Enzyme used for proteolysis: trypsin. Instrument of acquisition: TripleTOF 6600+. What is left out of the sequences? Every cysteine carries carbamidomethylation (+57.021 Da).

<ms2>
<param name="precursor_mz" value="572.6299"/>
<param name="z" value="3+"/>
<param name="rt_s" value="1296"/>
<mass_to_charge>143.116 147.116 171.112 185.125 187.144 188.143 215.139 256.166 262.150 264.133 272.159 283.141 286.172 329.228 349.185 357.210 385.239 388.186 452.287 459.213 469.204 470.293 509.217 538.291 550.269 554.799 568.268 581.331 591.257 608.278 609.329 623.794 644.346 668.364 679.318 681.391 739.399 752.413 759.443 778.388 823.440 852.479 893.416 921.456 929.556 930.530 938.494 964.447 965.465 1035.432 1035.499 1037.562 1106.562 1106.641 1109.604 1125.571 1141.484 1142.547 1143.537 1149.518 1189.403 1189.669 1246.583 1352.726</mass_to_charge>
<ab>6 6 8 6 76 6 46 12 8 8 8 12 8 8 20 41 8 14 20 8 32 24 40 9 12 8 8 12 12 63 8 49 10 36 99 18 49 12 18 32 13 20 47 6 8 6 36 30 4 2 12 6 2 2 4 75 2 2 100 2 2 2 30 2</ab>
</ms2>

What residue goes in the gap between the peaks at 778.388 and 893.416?
The step is 115.028; aspartate (D) has residue mass 115.027 and matches it.

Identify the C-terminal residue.
That is arginine (R).

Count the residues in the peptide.
A total of 17 residues.

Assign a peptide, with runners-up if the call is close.
TIAAIPNAADVAVCSSR
ID confidence: firm

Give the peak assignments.
y2 262.150
y3 349.185
y4 509.217
y5 608.278
y6 679.318
y7 778.388
y8 893.416
y9 964.447
y10 1035.499
y11 1149.518
y12 1246.583
y12^2 623.794
b2 215.139
b3 286.172
b4 357.210
b5 470.293
b7 681.391
b10 938.494
b11 1037.562
y5-NH3 591.257
b5-H2O 452.287
b10-NH3 921.456
b13-H2O 1189.669
a2 187.144
internal VA-CO 143.116
internal VA 171.112
internal IAA 256.166
internal PNA 283.141
internal PNAAD 469.204
internal PNAADV 568.268

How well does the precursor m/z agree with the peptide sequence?
Theoretical m/z = 572.6297, thus error = +0.4 ppm.

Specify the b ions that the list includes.
b2, b3, b4, b5, b7, b10 and b11.